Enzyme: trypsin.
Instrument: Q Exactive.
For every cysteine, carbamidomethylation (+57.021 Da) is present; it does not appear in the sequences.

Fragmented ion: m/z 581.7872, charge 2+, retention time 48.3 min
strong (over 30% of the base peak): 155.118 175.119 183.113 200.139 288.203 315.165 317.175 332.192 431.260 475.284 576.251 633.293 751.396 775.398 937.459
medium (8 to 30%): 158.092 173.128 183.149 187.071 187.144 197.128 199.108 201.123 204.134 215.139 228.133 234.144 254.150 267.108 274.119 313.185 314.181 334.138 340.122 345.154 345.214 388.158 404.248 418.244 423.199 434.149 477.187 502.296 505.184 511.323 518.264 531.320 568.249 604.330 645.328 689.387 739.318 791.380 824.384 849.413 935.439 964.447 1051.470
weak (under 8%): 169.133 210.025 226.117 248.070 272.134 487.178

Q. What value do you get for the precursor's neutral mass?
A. 1161.560 Da, from (m/z − 1.00728) × 2.

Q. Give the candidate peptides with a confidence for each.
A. NLCSWAVQGK (99%)

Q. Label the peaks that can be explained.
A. 200.139 [a2], 204.134 [y2], 228.133 [b2], 314.181 [y3-H2O], 315.165 [y3-NH3], 332.192 [y3], 345.154 [int. SWA], 431.260 [y4], 434.149 [int. CSW], 502.296 [y5], 505.184 [int. CSWA], 935.439 [y8]

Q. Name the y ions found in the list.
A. y2, y3, y4, y5 and y8.

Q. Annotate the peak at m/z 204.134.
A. The m/z 204.134 peak is y2, meaning the last 2 residues (GK), charge 1+.

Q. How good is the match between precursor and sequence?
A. The error is -0.2 ppm, given a calculated m/z of 581.7873.